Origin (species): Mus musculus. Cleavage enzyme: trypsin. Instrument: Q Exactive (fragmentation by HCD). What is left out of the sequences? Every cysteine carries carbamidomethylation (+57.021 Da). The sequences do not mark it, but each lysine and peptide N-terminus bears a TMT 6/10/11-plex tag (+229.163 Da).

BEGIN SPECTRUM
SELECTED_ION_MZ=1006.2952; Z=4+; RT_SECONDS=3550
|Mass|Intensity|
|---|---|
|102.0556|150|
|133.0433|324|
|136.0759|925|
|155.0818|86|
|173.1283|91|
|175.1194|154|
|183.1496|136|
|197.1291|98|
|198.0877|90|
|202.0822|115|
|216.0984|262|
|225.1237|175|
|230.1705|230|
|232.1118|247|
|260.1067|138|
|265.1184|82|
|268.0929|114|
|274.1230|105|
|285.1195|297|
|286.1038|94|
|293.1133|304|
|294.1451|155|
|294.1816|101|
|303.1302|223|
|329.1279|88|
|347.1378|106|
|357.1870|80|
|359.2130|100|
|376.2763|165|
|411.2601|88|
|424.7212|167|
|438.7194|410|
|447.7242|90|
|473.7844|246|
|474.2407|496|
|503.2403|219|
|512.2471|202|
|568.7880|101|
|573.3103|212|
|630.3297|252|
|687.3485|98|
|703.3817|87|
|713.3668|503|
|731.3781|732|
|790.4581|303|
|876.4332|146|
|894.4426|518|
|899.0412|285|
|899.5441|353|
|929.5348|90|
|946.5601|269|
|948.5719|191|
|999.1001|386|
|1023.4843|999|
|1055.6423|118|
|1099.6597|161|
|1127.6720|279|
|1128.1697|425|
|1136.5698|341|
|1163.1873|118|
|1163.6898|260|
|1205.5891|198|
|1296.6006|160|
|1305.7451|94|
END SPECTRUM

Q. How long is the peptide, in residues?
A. It contains 36 residues.

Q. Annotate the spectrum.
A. b7 = 1023.4843 | immonium Y = 136.0759 | b5 = 731.3781 | b6 = 894.4426 | b5-H2O = 713.3668 | b2 = 474.2407 | y22^2 13C = 1128.1697 | y19^2 = 999.1001 | y17^2 13C = 899.5441 | b8 = 1136.5698 | immonium C(cam) = 133.0433 | int YE = 293.1133 | y8 = 790.4581 | int SNT-H2O = 285.1195 | y17^2 = 899.0412 | y22^2 = 1127.6720 | y9 = 946.5601 | int NT = 216.0984 | y23^2 13C = 1163.6898 | b4 = 630.3297 | int CV-CO = 232.1118 | y9^2 = 473.7844 | intact tag = 230.1705 | int SNT = 303.1302 | b3 = 573.3103 | y18^2 = 948.5719 | b9 = 1296.6006 | y1 = 175.1194 | immonium E = 102.0556 | b6-H2O = 876.4332 | int CV = 260.1067 | y20^2 = 1055.6423 | y23^2 = 1163.1873 | int SN = 202.0822 | int CVS = 347.1378 | int LC = 274.1230 | b1 = 359.2130 | int VP = 197.1291 | y26-NH3^2 = 1305.7451 | y9-NH3 = 929.5348 | int NT-H2O = 198.0877 | int ITVP = 411.2601 | int CVS-H2O = 329.1279 | a5 = 703.3817 | int PG = 155.0818 | int TY = 265.1184

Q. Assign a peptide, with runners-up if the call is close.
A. EDVGTYELCVSNTAGSITVPITVIVLDRPGPPGPIR (confidence 99%)

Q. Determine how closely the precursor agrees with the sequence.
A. By calculation the m/z is 1006.2922, which means an error of +3.0 ppm.

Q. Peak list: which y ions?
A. y1, y8, y9, y17, y18, y19, y20, y22 and y23.

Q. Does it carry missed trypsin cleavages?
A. None present.

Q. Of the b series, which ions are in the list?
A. b1, b2, b3, b4, b5, b6, b7, b8 and b9.